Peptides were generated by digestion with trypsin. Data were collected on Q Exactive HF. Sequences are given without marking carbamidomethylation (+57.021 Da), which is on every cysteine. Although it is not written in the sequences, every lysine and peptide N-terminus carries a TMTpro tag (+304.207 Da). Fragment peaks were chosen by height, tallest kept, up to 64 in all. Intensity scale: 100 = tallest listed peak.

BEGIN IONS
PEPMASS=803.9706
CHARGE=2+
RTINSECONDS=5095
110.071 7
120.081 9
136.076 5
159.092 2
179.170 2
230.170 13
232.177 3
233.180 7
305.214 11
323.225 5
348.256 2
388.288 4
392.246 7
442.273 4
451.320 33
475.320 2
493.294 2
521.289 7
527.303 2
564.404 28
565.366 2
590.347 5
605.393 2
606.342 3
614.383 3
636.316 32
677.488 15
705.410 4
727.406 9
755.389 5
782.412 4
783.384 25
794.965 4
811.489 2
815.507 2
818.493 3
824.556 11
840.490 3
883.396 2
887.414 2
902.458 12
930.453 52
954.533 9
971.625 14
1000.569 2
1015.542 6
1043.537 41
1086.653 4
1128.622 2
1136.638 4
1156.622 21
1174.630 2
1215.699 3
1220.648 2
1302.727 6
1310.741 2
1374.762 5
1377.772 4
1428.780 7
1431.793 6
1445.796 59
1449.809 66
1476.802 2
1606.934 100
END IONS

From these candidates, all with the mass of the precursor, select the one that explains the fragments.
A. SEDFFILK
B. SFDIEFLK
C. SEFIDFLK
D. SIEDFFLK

Answer: A
Matched b and y ions: 14 for A, 6 for B, 8 for C and 6 for D.

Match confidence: near certain
Labelled peaks: {"120.081": "Imm-F", "305.214": "tag ion", "392.246": "b1", "451.320": "y1", "493.294": "a2", "521.289": "b2", "564.404": "y2", "636.316": "b3", "677.488": "y3", "755.389": "a4", "783.384": "b4", "794.965": "prec-H2O++", "824.556": "y4", "902.458": "a5", "930.453": "b5", "971.625": "y5", "1015.542": "a6", "1043.537": "b6", "1086.653": "y6", "1128.622": "a7", "1156.622": "b7", "1215.699": "y7", "1606.934": "prec"}